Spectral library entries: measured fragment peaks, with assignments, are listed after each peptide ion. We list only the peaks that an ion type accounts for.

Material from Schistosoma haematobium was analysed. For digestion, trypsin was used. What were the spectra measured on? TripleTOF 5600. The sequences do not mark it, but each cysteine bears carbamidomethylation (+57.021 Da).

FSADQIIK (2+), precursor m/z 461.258
"687.406","10000"(y6) "774.441","9159"(y7)
"207.117","4401"(a2) "235.112","2522"(b2)
"260.202","1829"(y2) "428.216","1828"(internal ADQI)
"616.366","1625"(y5) "501.343","1489"(y4)
"217.101","1015"(b2-H2O) "357.181","950"(internal DQI)
"373.284","948"(y3) "484.319","882"(y4-NH3)
"756.421","745"(y7-H2O) "288.141","542"(b3-H2O)
"662.312","542"(b6) "483.336","493"(y4-H2O)
"757.395","474"(b7-H2O)
P(correct): 99%

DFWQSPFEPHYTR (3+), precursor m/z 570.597
"673.341","10000"(y5) "159.095","6680"(imm W)
"235.112","6533"(a2) "1133.534","3555"(y9)
"1243.586","3047"(y10-H2O) "1046.506","3003"(y8)
"1447.677","2641"(y11) "120.083","2433"(imm F)
"949.450","1534"(y7) "439.233","1489"(y3)
"802.395","1400"(y6) "217.135","1338"(internal PF-CO)
"245.131","1129"(internal PF) "263.104","1016"(b2)
"449.185","1016"(b3) "1261.577","858"(y10)
"1115.524","790"(y9-H2O) "1430.653","720"(y11-NH3)
"332.163","706"(internal SPF) "784.375","677"(y6-H2O)
"461.206","660"(internal SPFE) "656.316","632"(y5-NH3)
"185.094","609"(internal SP) "276.170","593"(y2)
"576.291","542"(y4) "402.176","497"(internal WQS)
"110.073","474"(imm H)
P(correct): 99%

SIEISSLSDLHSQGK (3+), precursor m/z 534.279
"173.132","10000"(a2) "1400.698","5474"(y13)
"201.126","3347"(b2) "1158.574","2654"(y11)
"330.168","1886"(b3) "1271.661","1837"(y12)
"1382.684","1376"(y13-H2O) "419.226","1245"(y4)
"556.282","1046"(y5) "669.364","953"(y6)
"1600.822","909"(parent) "1071.535","731"(y10)
"784.390","611"(y7) "871.427","611"(y8)
"312.160","603"(b3-H2O) "984.513","601"(y9)
"204.137","546"(y2) "332.196","475"(y3)
"853.422","437"(y8-H2O) "314.184","360"(y3-H2O)
"366.180","360"(internal DLH) "453.208","349"(internal SDLH)
"1140.560","306"(y11-H2O) "225.098","298"(internal HS)
"512.271","268"(b5-H2O) "651.356","251"(y6-H2O)
"315.171","218"(y3-NH3)
P(correct): 99%

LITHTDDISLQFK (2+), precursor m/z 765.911
"1066.551","10000"(y9) "199.184","5036"(a2)
"120.084","5029"(imm F) "294.186","4676"(y2)
"110.075","4669"(imm H) "227.180","3793"(b2)
"965.493","3787"(y8) "1203.604","3787"(y10)
"622.369","2977"(y5) "796.391","2873"(b7)
"1286.637","2610"(y11-H2O) "405.223","2515"(y3-NH3)
"602.296","1991"(y10^2) "1304.647","1796"(y11)
"778.375","1533"(b7-H2O)
P(correct): 99%

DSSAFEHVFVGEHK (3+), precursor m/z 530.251
"1386.668","10000"(y12) "1299.651","4773"(y11)
"952.503","4203"(y8) "716.367","3611"(y6)
"272.092","3096"(b3-H2O) "1228.610","2708"(y10)
"120.082","2559"(imm F) "284.176","2450"(y2)
"203.070","2192"(b2) "815.444","2006"(y7)
"470.230","1676"(y4) "524.258","1548"(parent-H2O^3)
"423.197","1292"(internal VGEH) "569.302","1290"(y5)
"541.274","1233"(y9^2) "452.226","1165"(y4-H2O)
"485.215","939"(internal AFEH) "343.130","903"(b4-H2O)
"551.297","778"(y5-H2O) "290.102","774"(b3)
P(correct): 99%